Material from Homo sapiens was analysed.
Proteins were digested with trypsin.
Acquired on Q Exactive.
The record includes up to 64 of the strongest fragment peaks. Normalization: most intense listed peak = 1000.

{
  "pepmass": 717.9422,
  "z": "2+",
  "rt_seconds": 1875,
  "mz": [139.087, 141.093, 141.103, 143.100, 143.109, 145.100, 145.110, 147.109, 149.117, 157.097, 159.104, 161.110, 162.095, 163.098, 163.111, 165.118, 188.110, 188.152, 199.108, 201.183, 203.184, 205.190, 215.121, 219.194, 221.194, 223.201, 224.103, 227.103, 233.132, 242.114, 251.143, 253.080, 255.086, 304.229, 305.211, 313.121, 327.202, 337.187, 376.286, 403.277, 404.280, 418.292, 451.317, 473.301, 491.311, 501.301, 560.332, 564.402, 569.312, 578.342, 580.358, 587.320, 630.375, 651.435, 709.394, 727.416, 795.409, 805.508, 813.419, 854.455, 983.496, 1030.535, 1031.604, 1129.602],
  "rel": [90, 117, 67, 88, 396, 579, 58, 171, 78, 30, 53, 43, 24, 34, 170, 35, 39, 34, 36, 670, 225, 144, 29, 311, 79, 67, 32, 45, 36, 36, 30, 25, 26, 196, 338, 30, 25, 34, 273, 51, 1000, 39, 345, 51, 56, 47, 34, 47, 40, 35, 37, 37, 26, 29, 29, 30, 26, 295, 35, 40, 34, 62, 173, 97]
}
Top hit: (+304.21)-VPEPGSIK(+304.21) (prob. 0.98)
Error: -0.3 ppm; Bond coverage: 5 of 7; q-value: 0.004; From protein: Small proline-rich protein 3 (SPRR3, Q9UBC9); Location: 109-116; Precursor neutral mass: 1433.870 Da; Stretches of unproven order: P2-E3, P4-G5
Assignments:
y1	451.317
y2	564.402
y3	651.435
y5	805.508
y7	1031.604
b1	404.280
b3	630.375
a1	376.286
int PGS-H2O	224.103
int PGS	242.114
cleaved tag	305.211
Likely also present: (+304.21)-VSSFEEK(+304.21) [z=2] - b2 491.311, b3 578.342, y2 580.358, b5 854.455, b6 983.496, y6 1030.535